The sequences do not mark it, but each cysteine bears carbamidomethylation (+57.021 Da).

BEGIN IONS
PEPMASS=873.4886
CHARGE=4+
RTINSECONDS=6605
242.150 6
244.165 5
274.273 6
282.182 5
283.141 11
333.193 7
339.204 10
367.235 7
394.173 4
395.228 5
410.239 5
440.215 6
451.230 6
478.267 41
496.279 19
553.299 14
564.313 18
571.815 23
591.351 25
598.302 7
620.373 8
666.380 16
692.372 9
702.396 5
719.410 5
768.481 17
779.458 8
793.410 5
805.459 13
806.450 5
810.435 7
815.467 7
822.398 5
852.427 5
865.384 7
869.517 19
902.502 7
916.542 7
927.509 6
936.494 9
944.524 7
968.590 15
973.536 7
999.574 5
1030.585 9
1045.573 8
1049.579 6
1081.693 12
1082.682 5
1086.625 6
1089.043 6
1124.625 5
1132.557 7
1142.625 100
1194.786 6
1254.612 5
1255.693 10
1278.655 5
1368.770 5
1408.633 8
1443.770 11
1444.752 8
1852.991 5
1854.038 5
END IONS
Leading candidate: [Gln->pyro-Glu]-QGLLTIQPGQPALPLQPLAQGMIPTELQQLWK, strong
PTMs: cyclisation to pyroglutamate on the N-terminus; Molecular formula: C161H260N40O44S; Error: +5.6 ppm; Share of listed intensity explained: 51%; Source protein: Forkhead box protein P1 (FOXP1, Q9H334); Protein positions: 202-233; Residues whose order the peaks leave open: Q1-L4, I6-Q16, P17-Q20, G21-I23, E26-L27, Q28-L30, W31-K32
Fragment assignments: {"internal IQ": 242.15, "internal PAL": 282.18, "internal QPG": 283.14, "y2": 333.19, "internal IQP": 339.20, "a4": 367.24, "b4": 395.23, "internal QPAL": 410.24, "internal PGQPA": 451.23, "b5-H2O": 478.27, "b5": 496.28, "internal PGQPAL": 564.31, "y9^2": 571.82, "b6-H2O": 591.35, "internal PLAQGM": 598.30, "y5": 702.40, "b7-H2O": 719.41, "y7": 944.52, "y8": 1045.57, "y9-H2O": 1124.63, "y9": 1142.63, "y12": 1443.77, "y16": 1852.99}

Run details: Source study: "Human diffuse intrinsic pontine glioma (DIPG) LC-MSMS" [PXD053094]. In terms of species, the sample is from Homo sapiens. Sample conditions: material: anti-Flag immunoprecipitate from whole-cell lysate; extract: Flag affinity pull-down, SDS-PAGE gel bands. The proteins were cleaved with trypsin. Instrument and fragmentation method: Q Exactive HF, HCD.